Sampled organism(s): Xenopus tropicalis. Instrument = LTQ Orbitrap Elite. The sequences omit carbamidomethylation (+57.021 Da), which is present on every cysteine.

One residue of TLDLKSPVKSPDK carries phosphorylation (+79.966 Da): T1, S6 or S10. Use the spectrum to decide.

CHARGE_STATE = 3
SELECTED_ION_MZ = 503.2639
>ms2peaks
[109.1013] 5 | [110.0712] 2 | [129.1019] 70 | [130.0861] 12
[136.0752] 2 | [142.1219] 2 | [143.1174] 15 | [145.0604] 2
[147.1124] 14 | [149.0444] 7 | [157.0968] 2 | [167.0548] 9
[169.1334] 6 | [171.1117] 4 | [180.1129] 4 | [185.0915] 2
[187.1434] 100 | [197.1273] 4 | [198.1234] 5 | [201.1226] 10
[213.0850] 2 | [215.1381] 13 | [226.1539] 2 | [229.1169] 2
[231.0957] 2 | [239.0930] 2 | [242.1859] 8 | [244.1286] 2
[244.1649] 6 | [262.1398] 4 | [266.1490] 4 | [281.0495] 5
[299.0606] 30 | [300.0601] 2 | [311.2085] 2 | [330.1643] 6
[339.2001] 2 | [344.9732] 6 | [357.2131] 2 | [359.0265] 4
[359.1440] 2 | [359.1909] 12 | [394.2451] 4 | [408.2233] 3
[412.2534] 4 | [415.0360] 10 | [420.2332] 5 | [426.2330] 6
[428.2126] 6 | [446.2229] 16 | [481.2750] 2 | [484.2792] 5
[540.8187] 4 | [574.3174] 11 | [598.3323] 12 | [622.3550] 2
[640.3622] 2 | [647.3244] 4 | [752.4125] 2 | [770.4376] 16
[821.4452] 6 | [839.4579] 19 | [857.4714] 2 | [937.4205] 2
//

The peptide is TLDLKS(+79.97)PVKSPDK; the site is S6. y4 at 446.2229, y5 at 574.3174 and y7 at 770.4376: consistent with S6, not with S10. The evidence from b2 at 215.1381, b3 at 330.1643 and y11²⁺ at 647.3244 fits S6 and not T1.

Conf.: 99%
Assigned peaks: {"a2": 187.1434, "y1-H2O": 129.1019, "y8-H3PO4": 839.4579, "y4": 446.2229, "y7": 770.4376, "y1": 147.1124, "b2": 215.1381, "y1-NH3": 130.0861, "y3": 359.1909, "y11-H3PO4²⁺": 598.3323, "y5": 574.3174, "internal-LD-CO": 201.1226, "internal-LK": 242.1859, "b3": 330.1643, "y4-H2O": 428.2126, "y9-H3PO4²⁺": 484.2792, "y8-H3PO4²⁺": 420.2332, "b2-H2O": 197.1273, "y10-H3PO4²⁺": 540.8187, "y11²⁺": 647.3244, "y2": 262.1398, "internal-PVKS": 412.2534, "internal-LD": 229.1169, "internal-SP-CO": 157.0968, "internal-DLK": 357.2131, "y2-H2O": 244.1286, "internal-PD": 213.0850, "internal-SP": 185.0915, "b6-H3PO4": 640.3622}